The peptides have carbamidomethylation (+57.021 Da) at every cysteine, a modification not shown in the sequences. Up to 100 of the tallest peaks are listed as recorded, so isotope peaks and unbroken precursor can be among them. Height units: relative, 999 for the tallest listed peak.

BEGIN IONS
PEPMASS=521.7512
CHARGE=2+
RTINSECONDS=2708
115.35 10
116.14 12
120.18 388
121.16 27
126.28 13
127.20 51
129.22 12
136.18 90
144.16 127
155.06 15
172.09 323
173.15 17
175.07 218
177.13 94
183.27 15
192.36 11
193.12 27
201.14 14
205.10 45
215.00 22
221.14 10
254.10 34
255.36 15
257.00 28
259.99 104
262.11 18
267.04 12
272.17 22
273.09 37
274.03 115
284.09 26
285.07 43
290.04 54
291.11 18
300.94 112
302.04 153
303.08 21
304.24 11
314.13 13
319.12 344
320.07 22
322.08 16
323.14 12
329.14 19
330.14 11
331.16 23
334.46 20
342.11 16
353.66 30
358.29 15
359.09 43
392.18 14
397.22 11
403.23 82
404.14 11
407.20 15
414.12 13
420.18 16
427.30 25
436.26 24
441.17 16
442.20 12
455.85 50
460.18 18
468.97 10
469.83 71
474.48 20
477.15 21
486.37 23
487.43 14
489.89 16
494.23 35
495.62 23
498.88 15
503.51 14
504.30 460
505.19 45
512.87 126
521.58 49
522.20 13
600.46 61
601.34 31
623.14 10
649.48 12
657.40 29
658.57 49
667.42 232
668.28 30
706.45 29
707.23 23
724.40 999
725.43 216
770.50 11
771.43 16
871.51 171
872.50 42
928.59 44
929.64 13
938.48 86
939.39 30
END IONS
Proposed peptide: NGFGYTLDR - very strong
Modified residues: none | Calculated monoisotopic mass: 1041.4880 Da | Intensity explained: 69% | Cleavages seen: 8 of 8 | Residues whose order the peaks leave open: none
Assigned peaks: 175.07 is y1+, 290.04 is y2+, 403.23 is y3+, 504.30 is y4+, 667.42 is y5+, 724.40 is y6+, 871.51 is y7+, 436.26 is y7++, 928.59 is y8+, 172.09 is b2+, 319.12 is b3+, 272.17 is y2-H2O+, 273.09 is y2-NH3+, 486.37 is y4-H2O+, 706.45 is y6-H2O+, 302.04 is b3-NH3+, 359.09 is b4-NH3+, 144.16 is a2+, 512.87 is precursor-H2O++, 120.18 is imm(F), 136.18 is imm(Y), 404.14 is y3+ M+1, 505.19 is y4+ M+1, 668.28 is y5+ M+1, 725.43 is y6+ M+1, 872.50 is y7+ M+1, 929.64 is y8+ M+1

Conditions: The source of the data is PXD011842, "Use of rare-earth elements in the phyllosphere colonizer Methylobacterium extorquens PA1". Biological source: Methylorubrum extorquens PA1. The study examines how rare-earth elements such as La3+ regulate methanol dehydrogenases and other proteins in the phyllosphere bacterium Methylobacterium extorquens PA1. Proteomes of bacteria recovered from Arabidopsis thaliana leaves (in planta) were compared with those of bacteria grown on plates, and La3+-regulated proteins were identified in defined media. The sample: strain: PA1; material: bacterial cells; setting: in planta (Arabidopsis thaliana phyllosphere). Proteins were cut into peptides with trypsin. For these measurements the instrument was Orbitrap Fusion and fragmentation was done by HCD. Fragment m/z values are accurate only to about 0.5.